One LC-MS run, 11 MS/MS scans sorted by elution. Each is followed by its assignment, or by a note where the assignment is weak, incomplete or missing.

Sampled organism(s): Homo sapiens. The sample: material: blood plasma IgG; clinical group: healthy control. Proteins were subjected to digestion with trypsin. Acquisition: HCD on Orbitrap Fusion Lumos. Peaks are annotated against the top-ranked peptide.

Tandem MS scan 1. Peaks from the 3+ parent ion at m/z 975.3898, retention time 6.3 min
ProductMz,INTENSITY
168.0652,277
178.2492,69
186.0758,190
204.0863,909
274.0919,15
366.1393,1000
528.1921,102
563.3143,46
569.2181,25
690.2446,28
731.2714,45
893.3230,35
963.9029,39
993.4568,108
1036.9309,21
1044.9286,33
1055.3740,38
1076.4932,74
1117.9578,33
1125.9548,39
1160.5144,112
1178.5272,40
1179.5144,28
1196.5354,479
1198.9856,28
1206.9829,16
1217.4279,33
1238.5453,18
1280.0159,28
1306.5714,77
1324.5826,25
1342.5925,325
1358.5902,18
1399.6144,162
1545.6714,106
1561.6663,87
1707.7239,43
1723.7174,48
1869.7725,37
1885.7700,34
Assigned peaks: no assignments
Proposed peptide: not identified

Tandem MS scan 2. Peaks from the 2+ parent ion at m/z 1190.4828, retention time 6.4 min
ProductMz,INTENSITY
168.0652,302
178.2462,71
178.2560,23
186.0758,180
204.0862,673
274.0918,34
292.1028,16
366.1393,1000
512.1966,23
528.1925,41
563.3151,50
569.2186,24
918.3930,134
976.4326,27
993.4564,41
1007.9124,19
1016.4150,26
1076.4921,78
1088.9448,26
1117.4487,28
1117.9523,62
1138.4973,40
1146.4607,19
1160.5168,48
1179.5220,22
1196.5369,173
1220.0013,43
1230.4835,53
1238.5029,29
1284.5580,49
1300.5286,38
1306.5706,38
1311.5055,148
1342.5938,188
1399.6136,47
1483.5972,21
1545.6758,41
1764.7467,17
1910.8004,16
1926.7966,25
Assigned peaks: no assignments
Proposed peptide: no reliable match

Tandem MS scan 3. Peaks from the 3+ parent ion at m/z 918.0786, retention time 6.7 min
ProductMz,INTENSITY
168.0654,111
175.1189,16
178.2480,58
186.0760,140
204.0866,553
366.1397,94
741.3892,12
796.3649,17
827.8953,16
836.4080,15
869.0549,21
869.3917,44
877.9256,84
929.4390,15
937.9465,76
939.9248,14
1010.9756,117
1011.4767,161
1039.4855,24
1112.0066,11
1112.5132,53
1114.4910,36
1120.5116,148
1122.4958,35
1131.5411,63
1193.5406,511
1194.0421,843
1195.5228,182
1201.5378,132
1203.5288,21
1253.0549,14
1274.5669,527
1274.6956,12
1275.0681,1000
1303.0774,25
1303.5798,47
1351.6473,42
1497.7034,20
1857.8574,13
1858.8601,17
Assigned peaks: no assignments
Proposed peptide: unidentified

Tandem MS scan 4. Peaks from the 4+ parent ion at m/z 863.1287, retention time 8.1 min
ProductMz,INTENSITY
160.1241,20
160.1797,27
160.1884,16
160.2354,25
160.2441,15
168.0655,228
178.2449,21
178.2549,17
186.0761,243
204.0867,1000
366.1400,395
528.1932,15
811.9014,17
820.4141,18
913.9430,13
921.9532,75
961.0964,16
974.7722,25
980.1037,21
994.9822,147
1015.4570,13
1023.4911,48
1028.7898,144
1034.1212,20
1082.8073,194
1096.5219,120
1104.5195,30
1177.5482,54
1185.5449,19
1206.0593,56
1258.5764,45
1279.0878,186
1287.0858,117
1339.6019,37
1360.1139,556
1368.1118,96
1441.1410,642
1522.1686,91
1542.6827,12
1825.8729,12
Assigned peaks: no assignments
Proposed peptide: no confident match

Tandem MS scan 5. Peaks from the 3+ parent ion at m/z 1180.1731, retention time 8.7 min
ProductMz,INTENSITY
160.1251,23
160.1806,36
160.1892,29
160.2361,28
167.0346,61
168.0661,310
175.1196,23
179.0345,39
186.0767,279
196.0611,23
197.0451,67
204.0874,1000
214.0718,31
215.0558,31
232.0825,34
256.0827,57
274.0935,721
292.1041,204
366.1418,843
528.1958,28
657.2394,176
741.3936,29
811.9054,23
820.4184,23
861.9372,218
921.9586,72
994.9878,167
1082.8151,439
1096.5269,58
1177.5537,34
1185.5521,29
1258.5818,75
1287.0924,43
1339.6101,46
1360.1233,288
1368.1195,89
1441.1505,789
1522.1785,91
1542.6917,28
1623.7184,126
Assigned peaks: no assignments
Proposed peptide: unknown

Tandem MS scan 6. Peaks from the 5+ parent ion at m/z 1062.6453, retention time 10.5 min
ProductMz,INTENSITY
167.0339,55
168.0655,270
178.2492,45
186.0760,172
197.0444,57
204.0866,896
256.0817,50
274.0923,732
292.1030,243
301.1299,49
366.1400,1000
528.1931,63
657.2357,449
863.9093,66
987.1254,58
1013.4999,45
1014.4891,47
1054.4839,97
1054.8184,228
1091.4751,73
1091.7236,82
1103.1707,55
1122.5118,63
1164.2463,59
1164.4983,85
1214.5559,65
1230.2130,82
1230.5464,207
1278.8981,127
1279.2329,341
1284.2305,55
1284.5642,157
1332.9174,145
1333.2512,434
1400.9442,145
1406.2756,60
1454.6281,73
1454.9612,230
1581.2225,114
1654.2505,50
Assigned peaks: no assignments
Proposed peptide: no reliable match

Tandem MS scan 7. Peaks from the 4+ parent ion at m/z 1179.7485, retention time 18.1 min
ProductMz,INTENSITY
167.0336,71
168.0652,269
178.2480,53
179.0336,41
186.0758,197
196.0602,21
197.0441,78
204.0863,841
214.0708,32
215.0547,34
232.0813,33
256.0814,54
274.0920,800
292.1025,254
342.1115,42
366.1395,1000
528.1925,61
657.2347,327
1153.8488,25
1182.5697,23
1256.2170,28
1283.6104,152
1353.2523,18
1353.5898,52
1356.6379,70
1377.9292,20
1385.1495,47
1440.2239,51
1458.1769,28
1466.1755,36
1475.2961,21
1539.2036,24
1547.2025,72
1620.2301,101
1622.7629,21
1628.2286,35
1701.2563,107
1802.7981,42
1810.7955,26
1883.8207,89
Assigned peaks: no assignments
Proposed peptide: not identified

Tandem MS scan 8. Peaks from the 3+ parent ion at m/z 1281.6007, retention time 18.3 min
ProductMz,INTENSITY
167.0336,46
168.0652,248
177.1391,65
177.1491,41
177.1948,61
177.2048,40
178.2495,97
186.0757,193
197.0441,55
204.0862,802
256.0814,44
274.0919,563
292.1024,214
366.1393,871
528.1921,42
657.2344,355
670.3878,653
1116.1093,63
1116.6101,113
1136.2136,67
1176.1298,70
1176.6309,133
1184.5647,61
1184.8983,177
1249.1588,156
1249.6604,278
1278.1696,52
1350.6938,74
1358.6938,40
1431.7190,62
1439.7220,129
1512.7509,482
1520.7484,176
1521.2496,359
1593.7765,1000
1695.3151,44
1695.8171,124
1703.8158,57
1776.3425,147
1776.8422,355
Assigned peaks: no assignments
Proposed peptide: no peptide assigned

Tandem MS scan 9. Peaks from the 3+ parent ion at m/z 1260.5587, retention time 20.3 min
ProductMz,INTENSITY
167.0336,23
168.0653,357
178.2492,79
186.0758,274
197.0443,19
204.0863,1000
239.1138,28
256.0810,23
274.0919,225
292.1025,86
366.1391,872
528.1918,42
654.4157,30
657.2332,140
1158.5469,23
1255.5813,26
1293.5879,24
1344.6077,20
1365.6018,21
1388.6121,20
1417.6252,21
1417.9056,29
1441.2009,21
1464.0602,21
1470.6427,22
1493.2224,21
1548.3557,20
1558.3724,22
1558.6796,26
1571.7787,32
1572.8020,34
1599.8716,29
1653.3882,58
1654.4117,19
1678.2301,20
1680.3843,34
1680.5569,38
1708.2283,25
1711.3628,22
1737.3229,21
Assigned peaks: no assignments
Proposed peptide: no peptide assigned

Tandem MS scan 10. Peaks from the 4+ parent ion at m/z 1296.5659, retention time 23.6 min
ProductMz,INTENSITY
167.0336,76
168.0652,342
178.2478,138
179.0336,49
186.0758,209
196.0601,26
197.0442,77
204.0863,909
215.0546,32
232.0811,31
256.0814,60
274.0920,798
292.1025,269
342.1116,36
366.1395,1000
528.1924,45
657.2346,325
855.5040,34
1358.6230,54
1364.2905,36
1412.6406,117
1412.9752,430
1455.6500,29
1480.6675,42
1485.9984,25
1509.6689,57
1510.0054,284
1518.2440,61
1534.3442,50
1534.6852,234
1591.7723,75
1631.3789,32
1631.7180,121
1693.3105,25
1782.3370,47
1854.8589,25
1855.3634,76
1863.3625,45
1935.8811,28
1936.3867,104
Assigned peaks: no assignments
Proposed peptide: none found

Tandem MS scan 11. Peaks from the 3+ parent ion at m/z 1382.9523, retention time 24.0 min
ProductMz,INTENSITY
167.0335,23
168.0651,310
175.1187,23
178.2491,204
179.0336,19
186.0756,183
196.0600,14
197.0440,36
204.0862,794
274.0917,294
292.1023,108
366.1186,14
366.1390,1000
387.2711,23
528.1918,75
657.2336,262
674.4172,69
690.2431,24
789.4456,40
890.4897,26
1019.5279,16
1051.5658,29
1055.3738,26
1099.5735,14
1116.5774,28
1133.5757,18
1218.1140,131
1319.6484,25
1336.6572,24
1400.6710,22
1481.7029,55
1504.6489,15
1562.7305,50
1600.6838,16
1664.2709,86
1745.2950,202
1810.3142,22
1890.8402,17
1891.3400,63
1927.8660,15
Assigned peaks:
- y1, 175.1187
- y3, 387.2711
- y6, 674.4172
- y7, 789.4456
- y8, 890.4897
- y9, 1019.5279
- y10, 1133.5757
- b10, 1099.5735
- HexNAc-2H2O oxonium, 168.0651
- HexNAc-H2O oxonium, 186.0756
- HexNAc oxonium, 204.0862
- NeuAc-H2O oxonium, 274.0917
- NeuAc oxonium, 292.1023
- HexHexNAc oxonium, 366.1390
- Hex2HexNAc oxonium, 528.1918
- HexHexNAcNeuAc oxonium, 657.2336
- Y0++, 1116.5774
- Y1++, 1218.1140
- Y2++, 1319.6484
- Y3++, 1400.6710
- Y4++, 1481.7029
- Y5++, 1562.7305
Proposed peptide: LDAPTNLQFVN(HexNAc4Hex5NeuAc1)ETDSTVLVR via the M+1 peak
P(correct): 90%
Calculated monoisotopic mass: 4144.8204 Da
Matched intensity: 81%
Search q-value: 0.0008